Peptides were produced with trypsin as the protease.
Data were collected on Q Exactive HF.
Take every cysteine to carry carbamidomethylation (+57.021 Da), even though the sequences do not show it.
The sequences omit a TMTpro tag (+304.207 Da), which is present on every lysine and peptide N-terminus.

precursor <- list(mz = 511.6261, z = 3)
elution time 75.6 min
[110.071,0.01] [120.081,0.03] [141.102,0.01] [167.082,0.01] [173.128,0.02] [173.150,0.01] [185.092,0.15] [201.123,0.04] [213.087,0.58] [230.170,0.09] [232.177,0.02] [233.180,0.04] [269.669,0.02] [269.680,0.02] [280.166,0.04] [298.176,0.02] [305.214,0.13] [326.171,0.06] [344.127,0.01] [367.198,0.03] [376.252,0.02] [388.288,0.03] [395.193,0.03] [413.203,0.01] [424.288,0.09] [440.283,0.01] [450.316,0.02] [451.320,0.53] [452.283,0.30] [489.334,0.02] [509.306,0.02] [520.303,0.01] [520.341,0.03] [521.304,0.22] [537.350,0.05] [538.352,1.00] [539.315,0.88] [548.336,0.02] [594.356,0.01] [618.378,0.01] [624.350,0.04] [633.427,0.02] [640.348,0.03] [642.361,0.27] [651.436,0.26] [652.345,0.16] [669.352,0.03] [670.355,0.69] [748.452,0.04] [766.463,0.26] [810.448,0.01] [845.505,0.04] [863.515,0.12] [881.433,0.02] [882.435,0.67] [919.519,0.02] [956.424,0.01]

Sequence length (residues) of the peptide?
The peptide has 8 residues.

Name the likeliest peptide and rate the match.
FSMPDLSK [0.99]

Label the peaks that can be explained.
451.320	y1
538.352	y2
269.680	y2^2
651.436	y3
766.463	y4
863.515	y5
452.283	b1
539.315	b2
670.355	b3
882.435	b5
520.341	y2-H2O
633.427	y3-H2O
748.452	y4-H2O
845.505	y5-H2O
521.304	b2-H2O
652.345	b3-H2O
424.288	a1
642.361	a3
173.128	int(LS-CO)
185.092	int(PD-CO)
201.123	int(LS)
213.087	int(PD)
326.171	int(PDL)
344.127	int(MPD)
413.203	int(PDLS)
120.081	immonium F
305.214	whole tag